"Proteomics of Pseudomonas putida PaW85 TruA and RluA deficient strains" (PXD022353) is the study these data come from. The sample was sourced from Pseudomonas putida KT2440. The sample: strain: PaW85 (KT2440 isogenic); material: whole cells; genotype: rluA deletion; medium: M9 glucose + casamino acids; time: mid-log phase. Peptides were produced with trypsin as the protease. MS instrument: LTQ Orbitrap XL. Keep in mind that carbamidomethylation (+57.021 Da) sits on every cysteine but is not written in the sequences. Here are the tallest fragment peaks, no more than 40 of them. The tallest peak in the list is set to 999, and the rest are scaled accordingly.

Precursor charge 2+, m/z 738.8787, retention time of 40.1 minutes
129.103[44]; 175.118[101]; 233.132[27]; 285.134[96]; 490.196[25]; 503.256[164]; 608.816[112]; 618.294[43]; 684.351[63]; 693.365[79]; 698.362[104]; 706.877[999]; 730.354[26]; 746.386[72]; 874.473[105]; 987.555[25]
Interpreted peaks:
706.877 parent-CH4SO++
503.256 y4
608.816 y10++
874.473 y7
175.118 y1
233.132 a2
987.555 y8
490.196 b4
Candidates:
  M[Oxidation]INDIKKDAQER, probability 99%
Modifications: oxidation on M1; Formula: C60H105N19O22S; Error: +1.8 ppm; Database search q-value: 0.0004; Order taken from the database: M1-I2, N3-D4, K6-D8, A9-E11